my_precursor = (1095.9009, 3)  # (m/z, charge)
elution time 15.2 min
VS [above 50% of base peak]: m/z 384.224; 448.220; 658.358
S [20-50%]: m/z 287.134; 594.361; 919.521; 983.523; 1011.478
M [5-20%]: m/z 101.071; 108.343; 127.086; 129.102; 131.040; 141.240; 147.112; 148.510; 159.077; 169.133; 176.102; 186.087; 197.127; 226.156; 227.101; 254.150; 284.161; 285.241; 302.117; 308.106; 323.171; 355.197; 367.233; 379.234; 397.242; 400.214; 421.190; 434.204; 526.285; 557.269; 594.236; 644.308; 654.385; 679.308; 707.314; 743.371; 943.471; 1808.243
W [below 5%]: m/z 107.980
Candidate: TGQFC[Carbamidomethyl]LPVSLEKPPQAYSVLSPEVPLPGM[Oxidation]K
Reliability: fairly high
Not ruled out: none found
Molecular formula: C149H237N35O44S2
Calculated mass: 3284.6825 Da
Precursor error: -0.5 ppm
Intensity explained: 72%
Bond coverage: 9 of 29
Precursor neutral mass: 3284.681 Da
Residues whose order the peaks leave open: T1-G2, P7-S21, P22-V24, P25-L26, P27-M29
Assignments: 101.071 is Q immonium; 129.102 is y1-H2O; 147.112 is y1; 159.077 is b2; 284.161 is internal-PVS; 287.134 is b3; 302.117 is internal-PGM[Oxidation]; 323.171 is internal-PPQ; 355.197 is internal-EKP; 384.224 is y4-CH4SO; 397.242 is internal-LPVS; 421.190 is internal-FC[Carbamidomethyl]L; 434.204 is b4; 448.220 is y4; 526.285 is internal-PVSLE; 557.269 is internal-PPQAY; 594.236 is b5; 594.361 is y6-CH4SO; 654.385 is internal-PVSLEK; 658.358 is y6; 707.314 is b6; 919.521 is y9-CH4SO; 983.523 is y9

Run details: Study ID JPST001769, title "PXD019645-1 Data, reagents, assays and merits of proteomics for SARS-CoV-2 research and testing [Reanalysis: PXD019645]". Proteolysis was carried out with trypsin. The instrument in this experiment was Orbitrap Fusion Lumos.